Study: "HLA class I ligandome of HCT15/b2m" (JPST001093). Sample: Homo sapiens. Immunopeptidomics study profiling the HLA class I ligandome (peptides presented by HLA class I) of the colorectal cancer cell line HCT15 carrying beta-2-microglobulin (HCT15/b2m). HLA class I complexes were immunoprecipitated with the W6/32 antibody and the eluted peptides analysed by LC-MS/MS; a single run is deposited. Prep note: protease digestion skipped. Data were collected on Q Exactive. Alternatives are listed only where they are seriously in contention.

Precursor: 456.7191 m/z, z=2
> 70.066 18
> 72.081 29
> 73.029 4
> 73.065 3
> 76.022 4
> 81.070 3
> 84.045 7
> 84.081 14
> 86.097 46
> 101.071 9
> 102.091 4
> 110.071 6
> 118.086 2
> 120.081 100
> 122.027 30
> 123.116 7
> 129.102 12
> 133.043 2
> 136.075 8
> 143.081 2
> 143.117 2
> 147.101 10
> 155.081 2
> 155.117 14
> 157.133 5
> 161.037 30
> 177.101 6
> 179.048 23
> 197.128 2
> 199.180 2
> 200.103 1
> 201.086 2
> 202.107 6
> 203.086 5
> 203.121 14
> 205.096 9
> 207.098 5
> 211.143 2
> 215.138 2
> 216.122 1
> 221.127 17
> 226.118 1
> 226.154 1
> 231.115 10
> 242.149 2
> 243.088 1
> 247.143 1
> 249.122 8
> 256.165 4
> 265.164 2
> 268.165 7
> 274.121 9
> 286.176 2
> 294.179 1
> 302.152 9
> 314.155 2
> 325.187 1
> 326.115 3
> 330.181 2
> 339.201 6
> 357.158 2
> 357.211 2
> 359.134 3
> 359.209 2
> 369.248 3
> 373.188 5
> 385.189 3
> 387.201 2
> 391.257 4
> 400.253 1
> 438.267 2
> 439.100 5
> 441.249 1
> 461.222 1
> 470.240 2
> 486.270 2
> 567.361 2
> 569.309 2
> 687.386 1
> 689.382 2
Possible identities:
- VMAALTFGC (0.99)
Modifications: none
Theoretical neutral mass: 911.4245 Da
Mass error: -0.9 ppm
Bonds covered: 7 of 8
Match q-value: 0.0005
Protein match: Signal peptidase complex subunit 3 (SPCS3, P61009)
Position in protein: 18-26
Protein's organism: Homo sapiens
Measured neutral mass: 911.424 Da
Stretches of unproven order: V1-M2
Explained peaks:
F immonium	120.08
L/I immonium	86.10
y1	122.03
y2-H2O	161.04
V immonium	72.08
y2	179.05
internal TF-CO	221.13
a2	203.12
b2	231.12
internal MAA	274.12
b3	302.15
internal FG	205.10
internal TF	249.12
internal ALT-H2O	268.17
internal FG-CO	177.10
b4	373.19
internal AAL	256.17
y3	326.12
internal LT	215.14
internal LT-H2O	197.13
internal ALT	286.18
b6-H2O	569.31
internal AA	143.08
internal AALT	357.21
internal MAAL	387.20
b5	486.27